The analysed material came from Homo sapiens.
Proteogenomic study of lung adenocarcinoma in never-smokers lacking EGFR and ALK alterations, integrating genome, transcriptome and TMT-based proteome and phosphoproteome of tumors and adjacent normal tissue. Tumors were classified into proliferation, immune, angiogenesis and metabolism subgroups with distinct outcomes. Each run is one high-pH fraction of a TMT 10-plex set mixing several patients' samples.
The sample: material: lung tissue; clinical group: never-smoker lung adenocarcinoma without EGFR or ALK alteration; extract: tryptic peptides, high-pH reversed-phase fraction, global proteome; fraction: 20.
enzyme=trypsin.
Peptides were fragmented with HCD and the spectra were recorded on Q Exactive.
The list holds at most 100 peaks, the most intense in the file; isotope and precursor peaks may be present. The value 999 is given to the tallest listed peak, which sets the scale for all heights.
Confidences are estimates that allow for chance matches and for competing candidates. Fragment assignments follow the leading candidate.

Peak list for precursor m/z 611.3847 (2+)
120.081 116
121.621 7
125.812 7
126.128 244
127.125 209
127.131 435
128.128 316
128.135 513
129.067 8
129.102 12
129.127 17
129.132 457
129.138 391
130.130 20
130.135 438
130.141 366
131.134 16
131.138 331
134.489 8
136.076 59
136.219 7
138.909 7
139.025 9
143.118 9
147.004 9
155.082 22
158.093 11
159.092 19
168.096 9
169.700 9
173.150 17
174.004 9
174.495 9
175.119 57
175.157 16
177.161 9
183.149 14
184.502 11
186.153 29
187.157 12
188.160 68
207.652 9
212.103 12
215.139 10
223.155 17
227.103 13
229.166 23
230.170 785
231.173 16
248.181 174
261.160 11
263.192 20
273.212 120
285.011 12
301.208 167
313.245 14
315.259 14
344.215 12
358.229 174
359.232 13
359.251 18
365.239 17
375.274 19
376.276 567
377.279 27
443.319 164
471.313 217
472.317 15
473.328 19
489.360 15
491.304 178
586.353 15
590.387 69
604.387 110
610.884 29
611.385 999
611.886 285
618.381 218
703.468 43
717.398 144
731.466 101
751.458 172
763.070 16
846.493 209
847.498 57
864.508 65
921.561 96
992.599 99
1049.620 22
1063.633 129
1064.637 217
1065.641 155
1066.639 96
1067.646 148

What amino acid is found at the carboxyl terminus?
K, lysine.

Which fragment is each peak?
[(376.28, "y1 +K[TMT6plex]"), (491.30, "y2 +D"), (604.39, "y3 +I"), (751.46, "y4 +F"), (921.56, "y6 +GL"), (301.21, "b1 +[TMT6plex]-A"), (358.23, "b2 +G"), (471.31, "b3 +L"), (618.38, "b4 +F"), (731.47, "b5 +I"), (846.49, "b6 +D"), (359.25, "y1-NH3"), (273.21, "a1"), (443.32, "a3"), (590.39, "a4"), (703.47, "a5"), (611.39, "p++"), (261.16, "int(LF)"), (120.08, "immonium F"), (230.17, "cleaved tag"), (126.13, "reporter"), (127.13, "reporter"), (127.13, "reporter"), (128.13, "reporter"), (128.14, "reporter"), (129.13, "reporter"), (129.13, "reporter"), (129.14, "reporter"), (130.13, "reporter"), (130.14, "reporter"), (130.14, "reporter"), (131.13, "reporter"), (131.14, "reporter"), (231.17, "cleaved tag isotope"), (359.23, "b2 isotope"), (377.28, "y1 isotope"), (472.32, "b3 isotope"), (611.89, "p++ isotope"), (847.50, "b6 isotope")]

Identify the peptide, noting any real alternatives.
[TMT6plex]-AGLFIDK[TMT6plex]
How sure: 99%
Competing matches: none in contention

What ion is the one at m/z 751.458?
The ion at m/z 751.458 is y4, corresponding to the last 4 residues (FIDK), charge 1+.

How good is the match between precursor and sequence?
From the calculated m/z, 611.3840, an error of +1.1 ppm follows.

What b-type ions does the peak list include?
b1, b2, b3, b4, b5 and b6.

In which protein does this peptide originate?
Cell surface hyaluronidase CEMIP2 (CEMIP2, Q9UHN6), residues 727 to 733.